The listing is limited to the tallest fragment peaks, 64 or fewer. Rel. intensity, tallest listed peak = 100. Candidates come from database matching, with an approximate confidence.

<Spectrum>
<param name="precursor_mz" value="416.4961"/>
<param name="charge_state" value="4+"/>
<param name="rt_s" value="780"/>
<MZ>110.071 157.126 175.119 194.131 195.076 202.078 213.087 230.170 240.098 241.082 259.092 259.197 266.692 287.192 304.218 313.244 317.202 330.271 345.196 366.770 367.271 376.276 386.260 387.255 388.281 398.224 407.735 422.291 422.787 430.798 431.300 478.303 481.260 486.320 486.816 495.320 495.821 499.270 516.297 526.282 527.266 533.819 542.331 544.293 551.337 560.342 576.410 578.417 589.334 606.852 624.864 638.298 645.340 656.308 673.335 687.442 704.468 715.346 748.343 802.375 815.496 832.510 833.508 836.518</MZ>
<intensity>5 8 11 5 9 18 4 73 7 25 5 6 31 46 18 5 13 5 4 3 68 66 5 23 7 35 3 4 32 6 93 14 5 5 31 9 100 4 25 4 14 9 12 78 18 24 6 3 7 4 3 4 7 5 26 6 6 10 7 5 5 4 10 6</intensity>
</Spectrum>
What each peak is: 376.28 -> y1 | 367.27 -> y2^2 | 431.30 -> y3^2 | 495.82 -> y4^2 | 560.34 -> y5^2 | 624.86 -> y6^2 | 287.19 -> b1 | 544.29 -> b3 | 673.34 -> b4 | 802.38 -> b5 | 422.79 -> y3-17^2 | 486.82 -> y4-18^2 | 551.34 -> y5-18^2 | 398.22 -> b2-17 | 526.28 -> b3-18 | 527.27 -> b3-17 | 656.31 -> b4-17 | 259.20 -> a1 | 387.26 -> a2 | 516.30 -> a3 | 645.34 -> a4 | 241.08 -> internal-EE-18 | 259.09 -> internal-EE | 486.32 -> internal-QK(+229.16) | 230.17 -> whole tag
Rank 1: (+229.16)-GQEEEQK(+229.16)K(+229.16) (almost certain, 99%)
Modifications: a TMT 6/10/11-plex tag on the N-terminus, a TMT 6/10/11-plex tag on K7 and a TMT 6/10/11-plex tag on K8
Formula: C63[13C]12H126N15[15N]3O23
Error: -0.2 ppm
Cleavages seen: 7 of 7
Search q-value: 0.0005
Precursor neutral mass: 1661.955 Da
Order not shown by the fragments: none

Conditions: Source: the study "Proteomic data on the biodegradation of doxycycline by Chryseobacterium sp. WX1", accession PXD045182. The material is from Chryseobacterium sp. P567. Sample details: strain: WX1; material: cells; time: 24 h; medium: doxycycline degradation medium. The digesting enzyme was trypsin. Data were collected with HCD fragmentation on Orbitrap Exploris 480.